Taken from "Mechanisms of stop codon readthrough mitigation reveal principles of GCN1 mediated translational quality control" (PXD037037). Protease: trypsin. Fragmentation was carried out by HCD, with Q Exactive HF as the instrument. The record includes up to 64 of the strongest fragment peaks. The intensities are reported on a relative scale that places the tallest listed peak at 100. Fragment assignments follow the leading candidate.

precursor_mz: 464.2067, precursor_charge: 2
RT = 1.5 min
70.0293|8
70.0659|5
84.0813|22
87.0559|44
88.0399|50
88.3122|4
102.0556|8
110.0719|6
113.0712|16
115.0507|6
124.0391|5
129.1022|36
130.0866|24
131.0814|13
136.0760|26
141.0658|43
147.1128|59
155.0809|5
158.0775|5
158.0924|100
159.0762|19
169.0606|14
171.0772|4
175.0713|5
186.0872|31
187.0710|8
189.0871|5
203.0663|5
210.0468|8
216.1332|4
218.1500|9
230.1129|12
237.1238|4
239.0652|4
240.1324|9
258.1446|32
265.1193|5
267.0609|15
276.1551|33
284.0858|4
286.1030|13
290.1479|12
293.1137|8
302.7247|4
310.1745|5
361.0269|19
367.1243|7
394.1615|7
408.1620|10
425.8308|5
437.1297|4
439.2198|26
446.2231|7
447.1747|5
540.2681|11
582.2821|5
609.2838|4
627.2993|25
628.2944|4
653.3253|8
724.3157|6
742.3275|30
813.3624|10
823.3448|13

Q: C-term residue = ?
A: Residue: lysine (K).

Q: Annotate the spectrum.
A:
m/z 84.08: imm(K-17)
m/z 87.06: a1
m/z 88.04: imm(D)
m/z 102.06: imm(E)
m/z 129.10: y1-18
m/z 130.09: y1-17
m/z 136.08: imm(Y)
m/z 147.11: y1
m/z 158.09: a2
m/z 159.08: internal AD-28
m/z 169.06: b2-17
m/z 171.08: internal ST-18
m/z 175.07: internal DS-28
m/z 186.09: b2
m/z 187.07: internal AD
m/z 189.09: internal ST
m/z 203.07: internal DS
m/z 237.12: internal TY-28
m/z 258.14: y2-18
m/z 265.12: internal TY
m/z 276.16: y2
m/z 284.09: b3-17
m/z 293.11: internal YE
m/z 394.16: internal TYE
m/z 439.22: y3
m/z 540.27: y4
m/z 609.28: y5-18
m/z 627.30: y5
m/z 724.32: y6-18
m/z 742.33: y6
m/z 813.36: y7

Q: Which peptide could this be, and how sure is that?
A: NADSTYEK
Match probability: 99%
Alternatives: none

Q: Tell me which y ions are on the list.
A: y1, y2, y3, y4, y5, y6 and y7.